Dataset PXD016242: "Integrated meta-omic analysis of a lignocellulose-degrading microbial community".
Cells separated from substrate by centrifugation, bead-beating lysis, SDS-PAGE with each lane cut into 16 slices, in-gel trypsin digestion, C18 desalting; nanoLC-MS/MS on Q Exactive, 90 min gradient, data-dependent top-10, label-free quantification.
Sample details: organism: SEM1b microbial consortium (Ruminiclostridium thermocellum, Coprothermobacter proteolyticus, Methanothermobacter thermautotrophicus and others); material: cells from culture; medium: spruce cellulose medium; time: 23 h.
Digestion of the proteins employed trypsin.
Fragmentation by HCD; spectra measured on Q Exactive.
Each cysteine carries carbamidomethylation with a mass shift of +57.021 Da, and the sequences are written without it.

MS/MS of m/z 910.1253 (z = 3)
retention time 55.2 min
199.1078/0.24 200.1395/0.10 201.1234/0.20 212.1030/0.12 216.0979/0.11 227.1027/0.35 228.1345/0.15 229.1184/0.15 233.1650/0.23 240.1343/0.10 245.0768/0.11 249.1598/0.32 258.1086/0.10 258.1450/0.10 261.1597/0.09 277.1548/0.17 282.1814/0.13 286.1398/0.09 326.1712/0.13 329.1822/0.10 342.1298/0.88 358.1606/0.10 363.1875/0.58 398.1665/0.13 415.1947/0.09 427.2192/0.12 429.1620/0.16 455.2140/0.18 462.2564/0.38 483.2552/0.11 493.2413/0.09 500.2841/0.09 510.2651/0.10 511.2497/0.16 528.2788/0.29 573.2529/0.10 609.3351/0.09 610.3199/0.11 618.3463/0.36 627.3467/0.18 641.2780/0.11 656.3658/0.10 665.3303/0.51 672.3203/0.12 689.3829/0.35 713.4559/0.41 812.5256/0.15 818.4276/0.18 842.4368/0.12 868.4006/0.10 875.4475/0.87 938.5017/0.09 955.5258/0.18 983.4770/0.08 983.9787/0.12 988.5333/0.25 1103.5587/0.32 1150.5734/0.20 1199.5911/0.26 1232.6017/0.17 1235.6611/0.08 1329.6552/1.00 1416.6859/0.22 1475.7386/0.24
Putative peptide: ATGANIVTNIEDLSPEDLGEAGVVSEK [99%]
Modified residues: none | Calculated mass: 2727.3450 Da | Precursor mass error: +3.3 ppm | Intensity explained: 77% | Cleavages seen: 17 of 26 | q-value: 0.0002 | Taxon: Methanothermobacter thermautotrophicus | Residues whose order the peaks leave open: A1-N5, T8-N9, E11-D12, G22-V23, S25-K27
Annotation: {"y3": 363.19, "y4": 462.26, "y6": 618.35, "y7": 689.38, "y8": 818.43, "y9": 875.45, "y10": 988.53, "y11": 1103.56, "y12": 1232.60, "y13": 1329.66, "y13 2+": 665.33, "y14": 1416.69, "b5": 415.19, "b6": 528.28, "b7": 627.35, "b9": 842.44, "b10": 955.53, "b12": 1199.59, "y2-H2O": 258.15, "b3-H2O": 212.10, "b5-NH3": 398.17, "b6-H2O": 510.27, "b6-NH3": 511.25, "b7-H2O": 609.34, "b7-NH3": 610.32, "b10-NH3": 938.50, "a6": 500.28, "internal PE-CO": 199.11, "internal NI-CO": 200.14, "internal VT": 201.12, "internal TN": 216.10, "internal PE": 227.10, "internal NI": 228.13, "internal DL": 229.12, "internal ED": 245.08, "internal GEA": 258.11, "internal DLG": 286.14, "internal TNI": 329.18, "internal PED": 342.13, "internal IED": 358.16, "internal LSPE": 427.22, "internal SPED": 429.16, "internal PEDL": 455.21, "internal PEDLGE": 641.28}